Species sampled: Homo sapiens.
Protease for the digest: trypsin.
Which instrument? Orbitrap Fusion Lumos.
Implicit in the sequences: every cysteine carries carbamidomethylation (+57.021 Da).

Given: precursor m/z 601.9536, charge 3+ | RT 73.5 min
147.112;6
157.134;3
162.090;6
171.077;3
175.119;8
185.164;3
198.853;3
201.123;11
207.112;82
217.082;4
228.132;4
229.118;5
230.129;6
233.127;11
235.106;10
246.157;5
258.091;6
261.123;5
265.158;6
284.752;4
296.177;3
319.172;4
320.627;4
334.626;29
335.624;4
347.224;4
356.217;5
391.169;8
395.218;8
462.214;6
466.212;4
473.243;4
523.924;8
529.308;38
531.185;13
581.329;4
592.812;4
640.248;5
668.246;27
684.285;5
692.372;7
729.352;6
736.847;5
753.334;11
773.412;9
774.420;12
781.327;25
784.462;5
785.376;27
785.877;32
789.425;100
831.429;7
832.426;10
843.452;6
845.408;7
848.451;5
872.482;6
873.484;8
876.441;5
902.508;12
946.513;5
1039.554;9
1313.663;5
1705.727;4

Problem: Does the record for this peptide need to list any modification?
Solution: Nope.

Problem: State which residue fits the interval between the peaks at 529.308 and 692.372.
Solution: The distance between the peaks is 163.064, which fits the residue mass of tyrosine (Y), 163.063.

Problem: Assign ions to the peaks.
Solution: 789.425 y7 | 207.112 a2 | 529.308 y5 | 785.877 y14²⁺ iso1 | 785.376 y14²⁺ | 668.246 int PCGSEH | 531.185 int PCGSE | 902.508 y8 | 233.127 int PY-CO | 235.106 b2 | 395.218 y7²⁺ | 175.119 y1 | 692.372 y6 | 258.091 int PC | 265.158 y5²⁺ | 736.847 y13²⁺ | 261.123 int PY | 319.172 y3 | 217.082 int SE

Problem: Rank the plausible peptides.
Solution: {"SFPCGSEHLPYPLGSR": "very strong"}

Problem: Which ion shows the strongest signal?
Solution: Assignment for m/z 789.425: y7, i.e. the last 7 residues (PYPLGSR), charge 1+.

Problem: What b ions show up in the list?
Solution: b2.

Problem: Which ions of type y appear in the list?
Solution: y1, y3, y5, y6, y7, y8, y13 and y14.

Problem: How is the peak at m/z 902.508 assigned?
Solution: The signal at m/z 902.508 corresponds to y8, namely the last 8 residues (LPYPLGSR), charge 1+.